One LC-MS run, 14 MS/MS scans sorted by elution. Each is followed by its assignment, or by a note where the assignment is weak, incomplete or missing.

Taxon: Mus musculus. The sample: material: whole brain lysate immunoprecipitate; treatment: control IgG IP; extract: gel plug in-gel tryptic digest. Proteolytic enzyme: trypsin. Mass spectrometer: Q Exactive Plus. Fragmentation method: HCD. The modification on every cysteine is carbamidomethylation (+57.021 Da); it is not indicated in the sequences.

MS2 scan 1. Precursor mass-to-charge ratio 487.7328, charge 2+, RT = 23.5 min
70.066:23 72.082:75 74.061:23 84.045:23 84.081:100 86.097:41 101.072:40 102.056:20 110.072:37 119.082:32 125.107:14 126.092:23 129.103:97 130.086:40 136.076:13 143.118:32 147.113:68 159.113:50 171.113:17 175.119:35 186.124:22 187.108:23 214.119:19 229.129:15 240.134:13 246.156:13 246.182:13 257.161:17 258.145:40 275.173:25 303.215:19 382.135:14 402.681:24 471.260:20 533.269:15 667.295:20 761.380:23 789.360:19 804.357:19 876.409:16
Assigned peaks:
- 147.113: y1
- 667.295: y5
- 804.357: y6
- 402.681: y6^2
- 171.113: b1
- 129.103: y1-H2O
- 130.086: y1-NH3
- 258.145: y2-H2O
- 143.118: a1
- 382.135: int. HED
- 84.045: imm. E-H2O
- 84.081: imm. K-NH3
- 102.056: imm. E
- 110.072: imm. H
Likeliest peptide: [Acetyl]-KHEDFEK - highly likely
Modifications: acetylation on the N-terminus
Neutral mass: 973.451 Da

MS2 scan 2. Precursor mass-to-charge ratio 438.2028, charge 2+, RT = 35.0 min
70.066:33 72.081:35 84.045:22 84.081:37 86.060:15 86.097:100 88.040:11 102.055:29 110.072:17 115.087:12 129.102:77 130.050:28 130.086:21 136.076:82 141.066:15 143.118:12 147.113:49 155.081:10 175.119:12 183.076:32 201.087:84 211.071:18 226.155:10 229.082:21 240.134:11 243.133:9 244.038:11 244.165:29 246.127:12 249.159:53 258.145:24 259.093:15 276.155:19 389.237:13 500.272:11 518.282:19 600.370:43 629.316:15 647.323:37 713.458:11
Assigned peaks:
- 147.113: y1
- 276.155: y2
- 389.237: y3
- 518.282: y4
- 647.323: y5
- 229.082: b2
- 129.102: y1-H2O
- 130.086: y1-NH3
- 258.145: y2-H2O
- 500.272: y4-H2O
- 629.316: y5-H2O
- 211.071: b2-H2O
- 130.050: a1
- 201.087: a2
- 243.133: int. EL
- 259.093: int. EE
- 84.045: imm. E-H2O
- 84.081: imm. K-NH3
- 86.097: imm. L/I
- 88.040: imm. D
- 102.055: imm. E
Likeliest peptide: [Acetyl]-DAEELEK - more likely than not
Neutral mass: 874.391 Da

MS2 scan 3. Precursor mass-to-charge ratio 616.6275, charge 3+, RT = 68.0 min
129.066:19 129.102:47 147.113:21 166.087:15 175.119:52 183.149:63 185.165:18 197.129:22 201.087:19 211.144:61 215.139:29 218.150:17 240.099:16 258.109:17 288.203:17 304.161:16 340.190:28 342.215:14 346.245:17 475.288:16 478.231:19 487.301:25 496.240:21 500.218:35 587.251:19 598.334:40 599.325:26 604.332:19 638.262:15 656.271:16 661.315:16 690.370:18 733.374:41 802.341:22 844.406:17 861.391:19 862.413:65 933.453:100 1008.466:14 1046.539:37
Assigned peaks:
- 147.113: y1
- 218.150: y2
- 346.245: y3
- 475.288: y4
- 604.332: y5
- 733.374: y6
- 862.413: y7
- 933.453: y8
- 1046.539: y9
- 211.144: b2
- 340.190: b3
- 500.218: b4
- 587.251: b5
- 802.341: b7
- 129.102: y1-H2O
- 844.406: y7-H2O
- 656.271: b6-H2O
- 183.149: a2
- 201.087: int. AE
Likeliest peptide: [Delta:H(2)C(2)]-IAECSSQLAEEEEKAK - highly likely
Modifications: an acetaldehyde adduct on the N-terminus
Neutral mass: 1846.861 Da

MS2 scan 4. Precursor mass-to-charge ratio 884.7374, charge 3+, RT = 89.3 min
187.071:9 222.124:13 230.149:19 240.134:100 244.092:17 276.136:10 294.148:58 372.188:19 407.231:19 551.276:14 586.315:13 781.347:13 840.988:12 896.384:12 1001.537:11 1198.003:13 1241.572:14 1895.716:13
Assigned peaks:
- 294.148: y2
- 407.231: y3
- 896.384: y7
- 372.188: b3
- 276.136: y2-H2O
- 586.315: y5-CH4SO
- 240.134: b2-H2O
- 230.149: a2
- 244.092: int. NE
Likeliest peptide: EKNEIQNRLEEDQEDMNELM[Oxidation]K with an M+1 precursor - highly likely
Modifications: oxidation on M20
Neutral mass: 2651.190 Da (M+1 peak)

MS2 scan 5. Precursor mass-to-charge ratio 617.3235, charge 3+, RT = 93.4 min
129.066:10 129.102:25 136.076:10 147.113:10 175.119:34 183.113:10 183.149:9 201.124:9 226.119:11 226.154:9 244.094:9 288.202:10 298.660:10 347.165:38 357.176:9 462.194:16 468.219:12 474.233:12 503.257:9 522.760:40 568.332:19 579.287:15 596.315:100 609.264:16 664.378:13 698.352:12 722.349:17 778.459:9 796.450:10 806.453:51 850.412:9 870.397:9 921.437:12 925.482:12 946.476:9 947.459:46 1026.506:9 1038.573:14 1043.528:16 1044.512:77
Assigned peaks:
- 175.119: y1
- 347.165: y3
- 462.194: y4
- 609.264: y5
- 722.349: y6
- 850.412: y7
- 947.459: y8
- 474.233: y8^2
- 1044.512: y9
- 522.760: y9^2
- 226.154: b2
- 596.315: b6
- 298.660: b6^2
- 806.453: b8
- 1026.506: y9-H2O
- 579.287: b6-NH3
- 778.459: a8
- 925.482: precursor^2
- 226.119: int. PQ
- 468.219: int. PAQGN
- 698.352: int. PPQIFN[Deamidated]
Likeliest peptide: KPAQGNPLPPQIFN[Deamidated]GDR - highly likely
Modifications: deamidation on N14
Neutral mass: 1848.949 Da

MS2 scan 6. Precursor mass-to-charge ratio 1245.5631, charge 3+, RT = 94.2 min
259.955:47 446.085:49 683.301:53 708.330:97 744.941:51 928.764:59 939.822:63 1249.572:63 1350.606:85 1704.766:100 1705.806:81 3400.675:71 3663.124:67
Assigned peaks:
- 683.301: y6
- 1350.606: y12
- 1704.766: y15
- 708.330: b6
Likeliest peptide: RYVSSDGTEKEEVTMQGMPQEPVNIEDGDNYSK with an M+2 precursor - about even
Neutral mass: 3733.667 Da (M+2 peak)

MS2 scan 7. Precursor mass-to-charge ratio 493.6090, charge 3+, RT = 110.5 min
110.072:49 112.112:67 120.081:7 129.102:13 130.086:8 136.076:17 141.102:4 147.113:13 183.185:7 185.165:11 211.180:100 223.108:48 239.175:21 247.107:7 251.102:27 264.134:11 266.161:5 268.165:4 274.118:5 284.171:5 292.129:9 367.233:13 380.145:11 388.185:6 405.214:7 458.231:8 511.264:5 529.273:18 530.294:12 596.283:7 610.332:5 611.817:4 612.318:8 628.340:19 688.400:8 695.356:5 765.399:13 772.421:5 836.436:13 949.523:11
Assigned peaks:
- 147.113: y1
- 284.171: y2
- 458.231: y4
- 529.273: y5
- 628.340: y6
- 765.399: y7
- 836.436: y8
- 949.523: y9
- 239.175: b2
- 367.233: b3
- 530.294: b4
- 129.102: y1-H2O
- 130.086: y1-NH3
- 266.161: y2-H2O
- 511.264: y5-H2O
- 610.332: y6-H2O
- 611.817: y11-H2O^2
- 211.180: a2
- 264.134: int. QY-CO
- 292.129: int. QY
- 405.214: int. IQY
- 110.072: imm. H
- 136.076: imm. Y
Likeliest peptide: [Delta:H(2)C(2)]-VIQYLAHVASSHK - highly likely
Modifications: an acetaldehyde adduct on the N-terminus
Neutral mass: 1477.805 Da

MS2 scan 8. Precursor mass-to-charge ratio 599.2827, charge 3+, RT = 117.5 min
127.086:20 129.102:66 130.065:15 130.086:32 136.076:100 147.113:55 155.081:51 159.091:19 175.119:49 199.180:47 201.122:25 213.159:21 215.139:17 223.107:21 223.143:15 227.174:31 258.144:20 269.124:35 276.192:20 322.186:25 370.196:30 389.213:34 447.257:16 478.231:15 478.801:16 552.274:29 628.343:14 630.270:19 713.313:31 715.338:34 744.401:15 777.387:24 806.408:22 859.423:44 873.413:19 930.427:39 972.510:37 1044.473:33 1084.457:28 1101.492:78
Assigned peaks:
- 147.113: y1
- 478.231: y4
- 806.408: y7
- 370.196: b3
- 129.102: y1-H2O
- 130.086: y1-NH3
- 258.144: y2-H2O
- 223.143: b2-H2O
- 713.313: b6-H2O
- 213.159: a2
Likeliest peptide: [Delta:H(2)C(2)]-LTEMETMQSQLMAEK - about even
Neutral mass: 1794.826 Da

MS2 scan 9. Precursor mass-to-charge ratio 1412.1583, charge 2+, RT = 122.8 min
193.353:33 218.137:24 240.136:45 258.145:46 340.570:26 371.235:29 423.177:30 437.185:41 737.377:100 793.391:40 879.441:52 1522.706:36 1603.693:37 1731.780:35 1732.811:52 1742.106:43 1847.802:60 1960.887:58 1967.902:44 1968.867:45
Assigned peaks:
- 737.377: y7
- 879.441: y9
- 1731.780: y16
- 258.145: b2
- 371.235: b3
- 793.391: b6
- 240.136: b2-H2O
- 437.185: int. LCY
Likeliest peptide: EKLCYVALDFEQEM[Oxidation]ATAASSSSLEK - highly likely
Modifications: oxidation on M14
Neutral mass: 2822.302 Da

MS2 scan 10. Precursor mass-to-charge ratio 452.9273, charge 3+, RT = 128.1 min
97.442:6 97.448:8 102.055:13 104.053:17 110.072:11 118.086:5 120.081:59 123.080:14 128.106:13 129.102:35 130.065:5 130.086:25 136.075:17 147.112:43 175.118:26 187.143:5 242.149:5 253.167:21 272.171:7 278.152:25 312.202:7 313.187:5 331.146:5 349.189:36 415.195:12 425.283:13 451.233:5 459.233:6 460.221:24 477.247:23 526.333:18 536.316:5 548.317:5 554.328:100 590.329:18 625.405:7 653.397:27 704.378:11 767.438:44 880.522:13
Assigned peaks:
- 147.112: y1
- 278.152: y2
- 349.189: y3
- 477.247: y4
- 590.329: y5
- 704.378: y6
- 312.202: b2
- 425.283: b3
- 554.328: b4
- 653.397: b5
- 767.438: b6
- 880.522: b7
- 129.102: y1-H2O
- 130.086: y1-NH3
- 459.233: y4-H2O
- 460.221: y4-NH3
- 536.316: b4-H2O
- 128.106: a1
- 526.333: a4
- 625.405: a5
- 242.149: int. LQ
- 313.187: int. LQA
- 102.055: imm. E
- 104.053: imm. M
Likeliest peptide: [Acetyl]-LRLEVNLQAMK - highly likely
Modifications: acetylation on the N-terminus
Neutral mass: 1355.760 Da

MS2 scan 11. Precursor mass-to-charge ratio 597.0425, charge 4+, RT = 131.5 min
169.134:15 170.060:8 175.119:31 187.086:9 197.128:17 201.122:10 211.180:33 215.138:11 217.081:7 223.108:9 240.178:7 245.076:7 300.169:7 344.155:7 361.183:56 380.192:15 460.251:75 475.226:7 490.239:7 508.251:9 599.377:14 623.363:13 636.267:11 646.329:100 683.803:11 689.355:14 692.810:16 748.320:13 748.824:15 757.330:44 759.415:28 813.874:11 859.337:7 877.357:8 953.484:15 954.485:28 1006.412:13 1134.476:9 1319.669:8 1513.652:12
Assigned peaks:
- 175.119: y1
- 361.183: y3
- 460.251: y4
- 646.329: y5
- 759.415: y6
- 380.192: b3
- 508.251: b4
- 692.810: b11^2
- 1513.652: b12
- 757.330: b12^2
- 813.874: b13^2
- 344.155: y3-NH3
- 490.239: b4-H2O
- 683.803: b11-H2O^2
- 748.320: b12-H2O^2
- 748.824: b12-NH3^2
- 215.138: a2
- 217.081: int. ED-CO
- 245.076: int. ED
- 300.169: int. LW
Likeliest peptide: EIHQFN[Deamidated]RDVEDEILWVGER - highly likely
Modifications: deamidation on N6
Neutral mass: 2384.141 Da

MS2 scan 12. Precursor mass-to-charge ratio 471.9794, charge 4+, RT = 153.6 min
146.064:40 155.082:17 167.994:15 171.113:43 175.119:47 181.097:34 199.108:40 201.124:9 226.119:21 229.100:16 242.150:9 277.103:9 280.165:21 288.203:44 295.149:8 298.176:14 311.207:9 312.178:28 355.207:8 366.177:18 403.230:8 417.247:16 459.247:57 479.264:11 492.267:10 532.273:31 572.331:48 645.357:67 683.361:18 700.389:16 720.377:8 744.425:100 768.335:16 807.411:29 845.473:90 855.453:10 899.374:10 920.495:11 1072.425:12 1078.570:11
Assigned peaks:
- 175.119: y1
- 312.178: y2
- 459.247: y3
- 572.331: y4
- 700.389: y5
- 1072.425: b8
- 295.149: y2-NH3
- 683.361: y5-NH3
- 146.064: a1
- 277.103: a2
- 366.177: int. LDH
Likeliest peptide: [Acetyl]-MMLDHCLELQLFHR - less likely
Neutral mass: 1883.888 Da

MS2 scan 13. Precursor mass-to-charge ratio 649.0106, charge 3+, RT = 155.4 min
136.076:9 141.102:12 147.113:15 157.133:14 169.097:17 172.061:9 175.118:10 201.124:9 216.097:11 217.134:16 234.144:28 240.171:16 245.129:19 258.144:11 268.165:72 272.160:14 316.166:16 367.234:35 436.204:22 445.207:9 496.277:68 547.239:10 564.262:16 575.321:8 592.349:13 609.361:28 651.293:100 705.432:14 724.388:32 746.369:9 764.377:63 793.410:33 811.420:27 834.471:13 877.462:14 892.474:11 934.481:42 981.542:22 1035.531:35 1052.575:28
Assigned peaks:
- 147.113: y1
- 234.144: y2
- 436.204: y4
- 564.262: y5
- 651.293: y6
- 764.377: y7
- 877.462: y8
- 934.481: y9
- 1035.531: y10
- 268.165: b2
- 367.234: b3
- 496.277: b4
- 609.361: b5
- 724.388: b6
- 811.420: b7
- 547.239: y5-NH3
- 746.369: y7-H2O
- 793.410: b7-H2O
- 892.474: b8-H2O
- 240.171: a2
- 201.124: int. VT
- 216.097: int. SQ
- 258.144: int. VTG
- 272.160: int. TGL
Likeliest peptide: [Delta:H(2)C(2)]-LQVELDSVTGLLSQSDSK - highly likely
Modifications: an acetaldehyde adduct on the N-terminus
Neutral mass: 1944.010 Da

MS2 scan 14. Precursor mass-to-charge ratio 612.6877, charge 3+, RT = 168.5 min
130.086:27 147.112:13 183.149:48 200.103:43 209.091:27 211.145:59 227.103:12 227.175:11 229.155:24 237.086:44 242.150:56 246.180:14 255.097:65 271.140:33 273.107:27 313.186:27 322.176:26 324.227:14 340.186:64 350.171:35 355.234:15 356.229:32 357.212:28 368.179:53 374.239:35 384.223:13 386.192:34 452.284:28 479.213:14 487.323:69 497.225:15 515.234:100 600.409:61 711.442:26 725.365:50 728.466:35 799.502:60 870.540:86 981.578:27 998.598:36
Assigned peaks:
- 147.112: y1
- 246.180: y2
- 374.239: y3
- 487.323: y4
- 600.409: y5
- 728.466: y6
- 799.502: y7
- 870.540: y8
- 998.598: y9
- 273.107: b2
- 386.192: b3
- 515.234: b4
- 725.365: b6
- 130.086: y1-NH3
- 229.155: y2-NH3
- 356.229: y3-H2O
- 357.212: y3-NH3
- 711.442: y6-NH3
- 981.578: y9-NH3
- 255.097: b2-H2O
- 368.179: b3-H2O
- 497.225: b4-H2O
- 183.149: int. PL-CO
- 200.103: int. QA
- 209.091: int. EP-H2O
- 211.145: int. PL
- 227.103: int. EP
- 227.175: int. LI
- 242.150: int. IQ
- 271.140: int. QAA
- 313.186: int. IQA
- 322.176: int. LEP-H2O
- 324.227: int. PLI
- 340.186: int. LEP
- 355.234: int. LIQ
- 384.223: int. IQAA
- 452.284: int. PLIQ
Likeliest peptide: [Acetyl]-ETLEPLIQAAQLLQVK - highly likely
Modifications: acetylation on the N-terminus
Neutral mass: 1835.041 Da